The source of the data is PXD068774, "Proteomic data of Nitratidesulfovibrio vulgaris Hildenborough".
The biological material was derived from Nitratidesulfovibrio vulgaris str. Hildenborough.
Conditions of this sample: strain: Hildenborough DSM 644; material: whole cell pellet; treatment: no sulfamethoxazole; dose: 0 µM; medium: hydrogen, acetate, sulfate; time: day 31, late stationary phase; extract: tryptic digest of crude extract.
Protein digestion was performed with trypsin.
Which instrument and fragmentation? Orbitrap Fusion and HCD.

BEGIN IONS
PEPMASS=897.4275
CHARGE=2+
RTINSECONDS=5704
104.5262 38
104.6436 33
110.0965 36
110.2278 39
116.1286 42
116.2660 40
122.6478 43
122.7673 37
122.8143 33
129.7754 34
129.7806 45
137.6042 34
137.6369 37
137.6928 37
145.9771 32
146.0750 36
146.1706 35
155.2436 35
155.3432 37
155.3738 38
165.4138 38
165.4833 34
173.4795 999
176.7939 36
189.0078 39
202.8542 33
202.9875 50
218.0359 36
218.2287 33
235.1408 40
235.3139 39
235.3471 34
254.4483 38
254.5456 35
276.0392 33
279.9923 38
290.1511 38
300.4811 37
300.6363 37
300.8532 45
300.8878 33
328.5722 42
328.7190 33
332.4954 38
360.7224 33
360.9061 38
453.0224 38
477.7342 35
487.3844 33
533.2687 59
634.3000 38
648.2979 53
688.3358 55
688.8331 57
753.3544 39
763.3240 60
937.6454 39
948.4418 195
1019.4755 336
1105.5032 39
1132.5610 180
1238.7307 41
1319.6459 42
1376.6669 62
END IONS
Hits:
* AAFEGWLAGKDDAEASR	0.99
Monoisotopic mass: 1792.8380 Da; Precursor mass error: +1.3 ppm; Intensity explained: 25%; Bonds covered: 8 of 16; Protein match: Pyruvate:ferredoxin oxidoreductase (poR, Q726T1); Organism: Nitratidesulfovibrio vulgaris; Observed mass: 1792.840 Da
Peak identities: b3 = 290.1511; y5 = 533.2687; y6 = 648.2979; y13++ = 688.3358; y13++ isotope = 688.8331; y7 = 763.3240; y9 = 948.4418; y10 = 1019.4755; y11 = 1132.5610